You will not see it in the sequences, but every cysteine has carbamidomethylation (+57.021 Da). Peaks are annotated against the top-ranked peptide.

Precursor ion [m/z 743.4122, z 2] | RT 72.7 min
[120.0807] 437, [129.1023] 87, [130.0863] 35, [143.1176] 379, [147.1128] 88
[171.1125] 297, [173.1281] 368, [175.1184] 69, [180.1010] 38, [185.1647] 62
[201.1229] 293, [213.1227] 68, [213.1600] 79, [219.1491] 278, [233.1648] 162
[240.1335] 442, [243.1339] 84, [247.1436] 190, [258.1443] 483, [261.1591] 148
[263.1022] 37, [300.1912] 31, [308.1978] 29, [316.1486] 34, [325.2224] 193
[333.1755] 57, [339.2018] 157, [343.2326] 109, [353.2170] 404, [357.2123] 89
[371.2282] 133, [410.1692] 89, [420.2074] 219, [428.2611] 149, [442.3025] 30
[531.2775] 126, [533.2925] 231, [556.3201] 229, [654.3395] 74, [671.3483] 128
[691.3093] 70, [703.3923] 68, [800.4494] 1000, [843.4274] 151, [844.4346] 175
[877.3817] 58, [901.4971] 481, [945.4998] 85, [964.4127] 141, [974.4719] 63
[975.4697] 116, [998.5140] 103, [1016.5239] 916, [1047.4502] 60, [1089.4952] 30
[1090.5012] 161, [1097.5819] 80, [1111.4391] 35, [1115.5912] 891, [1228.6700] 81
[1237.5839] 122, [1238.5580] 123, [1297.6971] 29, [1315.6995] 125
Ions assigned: 129.10: y1-18, 130.09: y1-17, 143.12: a2, 147.11: y1, 171.11: b2, 173.13: int(IS-28), 185.16: int(IV-28), 201.12: int(IS), 213.16: int(IV), 240.13: b3-18, 258.14: b3, 300.19: int(SIV), 316.15: y3-17, 333.18: y3, 343.23: a4, 353.22: b4-18, 371.23: b4, 420.21: y4, 533.29: y5, 703.39: y7, 800.45: y8, 901.50: y9, 998.51: y10-18, 1016.52: y10, 1097.58: y11-18, 1115.59: y11, 1228.67: y12, 1297.70: y13-18, 1315.70: y13
First choice: GISIVDTPGILSGEK (99%)
Monoisotopic mass: 1484.8086 Da
Precursor error: +0.8 ppm
Bond coverage: 11 of 14
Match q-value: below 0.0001
Protein match: Achaete scute target 1 (A0A7M7QZ20)
Location: 146-160
Measured neutral mass: 1484.810 Da
Apparently also in the isolation window: VFFDMTADGAPVGR, charge 2, m/z 741.86; its peaks: 175.12: y1, 247.14: b2, 428.26: y4, 556.32: y6, 671.35: y7, 843.43: y9, 974.47: y10, 1089.50: y11

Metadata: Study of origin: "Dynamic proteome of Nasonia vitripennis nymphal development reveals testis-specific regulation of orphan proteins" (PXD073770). The sample under study is from Nasonia vitripennis. The peptides result from digestion with trypsin. Analysis was carried out on Q Exactive HF.